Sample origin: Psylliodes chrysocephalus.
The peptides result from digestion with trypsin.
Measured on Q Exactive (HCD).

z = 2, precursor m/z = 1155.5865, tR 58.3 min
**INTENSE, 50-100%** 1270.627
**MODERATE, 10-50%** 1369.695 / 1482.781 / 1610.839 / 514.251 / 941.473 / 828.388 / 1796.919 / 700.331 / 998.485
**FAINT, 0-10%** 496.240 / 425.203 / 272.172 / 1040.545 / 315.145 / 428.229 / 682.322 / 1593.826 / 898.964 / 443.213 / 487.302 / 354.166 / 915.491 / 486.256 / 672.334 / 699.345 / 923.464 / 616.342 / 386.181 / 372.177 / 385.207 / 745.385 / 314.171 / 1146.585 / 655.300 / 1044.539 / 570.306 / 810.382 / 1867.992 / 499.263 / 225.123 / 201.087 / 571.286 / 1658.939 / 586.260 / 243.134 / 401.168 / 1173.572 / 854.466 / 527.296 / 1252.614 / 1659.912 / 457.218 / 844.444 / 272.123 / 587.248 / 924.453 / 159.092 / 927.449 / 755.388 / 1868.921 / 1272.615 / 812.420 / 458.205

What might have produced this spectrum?
ELEAAWQIVPEEAVEESKPR, probability 99%

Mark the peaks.
1270.627 y11+, 1369.695 y12+, 1482.781 y13+, 1610.839 y14+, 514.251 b5+, 941.473 b8+, 828.388 b7+, 1796.919 y15+, 700.331 b6+, 496.240 b5-H2O+, 425.203 b4-H2O+, 272.172 y2+, 1040.545 b9+, 315.145 internal WQ, 428.229 internal WQI, 682.322 b6-H2O+, 1593.826 y14-NH3+, 898.964 y15++, 443.213 b4+, 487.302 y4+, 354.166 b3-H2O+, 915.491 y8+, 486.256 a5+, 672.334 a6+, 923.464 b8-H2O+, 616.342 y5+, 386.181 internal AWQ, 372.177 b3+, 385.207 internal LEAA, 745.385 y6+, 314.171 internal LEA, 1146.585 p-H2O++, 1044.539 y9+, 810.382 b7-H2O+, 499.263 internal AWQI, 225.123 b2-H2O+, 201.087 internal EA, 243.134 b2+, 1173.572 y10+, 527.296 internal WQIV, 1252.614 y11-H2O+, 457.218 internal AAWQ, 272.123 internal EAA, 924.453 b8-NH3+, 159.092 immonium W, 458.205 internal EAAW

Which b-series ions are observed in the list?
b2, b3, b4, b5, b6, b7, b8 and b9.

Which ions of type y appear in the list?
y2, y4, y5, y6, y8, y9, y10, y11, y12, y13, y14 and y15.

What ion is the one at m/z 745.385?
Assignment for m/z 745.385: y6+, i.e. the last 6 residues (EESKPR), charge 1+.

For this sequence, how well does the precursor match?
m/z calculated: 1155.5842. Resulting error: +1.9 ppm.